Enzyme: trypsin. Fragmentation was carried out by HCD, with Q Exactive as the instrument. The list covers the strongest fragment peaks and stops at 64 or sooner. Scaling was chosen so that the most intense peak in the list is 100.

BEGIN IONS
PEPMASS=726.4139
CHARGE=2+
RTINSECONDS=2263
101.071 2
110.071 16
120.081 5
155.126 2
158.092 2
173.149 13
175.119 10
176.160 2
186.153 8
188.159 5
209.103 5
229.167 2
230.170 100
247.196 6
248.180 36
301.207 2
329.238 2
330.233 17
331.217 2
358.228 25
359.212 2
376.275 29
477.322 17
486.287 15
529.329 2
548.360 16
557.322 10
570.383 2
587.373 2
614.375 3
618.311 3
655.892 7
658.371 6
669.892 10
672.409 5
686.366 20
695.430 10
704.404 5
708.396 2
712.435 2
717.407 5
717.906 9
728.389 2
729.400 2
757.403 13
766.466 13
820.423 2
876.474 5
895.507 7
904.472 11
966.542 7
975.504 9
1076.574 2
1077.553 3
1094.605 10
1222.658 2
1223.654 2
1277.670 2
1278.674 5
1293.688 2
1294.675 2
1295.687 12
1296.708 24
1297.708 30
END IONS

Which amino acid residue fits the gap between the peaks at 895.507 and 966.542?
The peaks are 71.035 apart, matching alanine (A) with residue mass 71.037.

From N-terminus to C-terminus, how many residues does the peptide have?
Its length is 9 residues.

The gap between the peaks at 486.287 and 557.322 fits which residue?
For a gap of 71.035, the match is alanine (A), with residue mass 71.037.

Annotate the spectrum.
- 376.275: y1
- 477.322: y2
- 548.360: y3
- 695.430: y4
- 766.466: y5
- 895.507: y6
- 966.542: y7
- 1094.605: y8
- 358.228: b1
- 486.287: b2
- 557.322: b3
- 686.366: b4
- 757.403: b5
- 904.472: b6
- 975.504: b7
- 330.233: a1
- 529.329: a3
- 658.371: a4
- 876.474: a6
- 717.407: parent-18(2+)
- 717.906: parent-17(2+)
- 101.071: Q immonium
- 120.081: F immonium
- 230.170: cleaved tag

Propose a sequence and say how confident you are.
  (tmt)-QQAEAFATK(tmt) | near certain

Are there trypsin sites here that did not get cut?
The peptide contains none.